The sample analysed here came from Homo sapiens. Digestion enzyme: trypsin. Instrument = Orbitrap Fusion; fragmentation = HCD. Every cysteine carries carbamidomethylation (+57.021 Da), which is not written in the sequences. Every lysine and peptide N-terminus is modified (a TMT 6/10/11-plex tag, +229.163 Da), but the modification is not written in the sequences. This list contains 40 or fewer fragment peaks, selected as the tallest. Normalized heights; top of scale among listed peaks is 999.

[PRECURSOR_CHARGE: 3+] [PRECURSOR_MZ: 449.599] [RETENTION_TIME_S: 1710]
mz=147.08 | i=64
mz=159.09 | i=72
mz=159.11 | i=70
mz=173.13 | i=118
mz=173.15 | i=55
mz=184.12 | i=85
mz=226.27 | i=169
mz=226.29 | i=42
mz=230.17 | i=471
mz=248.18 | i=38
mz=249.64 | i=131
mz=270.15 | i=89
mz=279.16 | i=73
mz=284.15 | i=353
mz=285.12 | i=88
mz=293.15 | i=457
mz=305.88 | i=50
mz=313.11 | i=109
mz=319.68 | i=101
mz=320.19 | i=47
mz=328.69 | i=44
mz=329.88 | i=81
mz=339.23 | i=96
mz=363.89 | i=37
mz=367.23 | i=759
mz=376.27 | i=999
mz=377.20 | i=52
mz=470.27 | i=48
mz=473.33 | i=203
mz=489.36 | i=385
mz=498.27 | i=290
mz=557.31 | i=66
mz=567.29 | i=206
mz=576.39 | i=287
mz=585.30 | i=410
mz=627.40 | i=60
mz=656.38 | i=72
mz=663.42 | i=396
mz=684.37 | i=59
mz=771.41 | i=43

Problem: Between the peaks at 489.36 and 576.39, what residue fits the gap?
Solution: The difference is 87.03, which corresponds to serine (S), residue mass 87.03.

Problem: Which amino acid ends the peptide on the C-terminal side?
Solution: K, that is, lysine.

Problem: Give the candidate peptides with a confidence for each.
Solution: HMSVSSIK
Estimated probability: 99%

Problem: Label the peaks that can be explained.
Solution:
376.27	y1
367.23	b1
230.17	tag ion
293.15	b3 2+
585.30	b3
663.42	y4
489.36	y2
284.15	b3-H2O 2+
498.27	b2
576.39	y3
567.29	b3-H2O
249.64	b2 2+
339.23	a1
184.12	b1 2+
656.38	a4
557.31	a3
684.37	b4
377.20	b5-H2O 2+
470.27	a2

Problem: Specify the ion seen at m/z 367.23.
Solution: The ion b1 accounts for m/z 367.23: the first residue (H), charge 1+.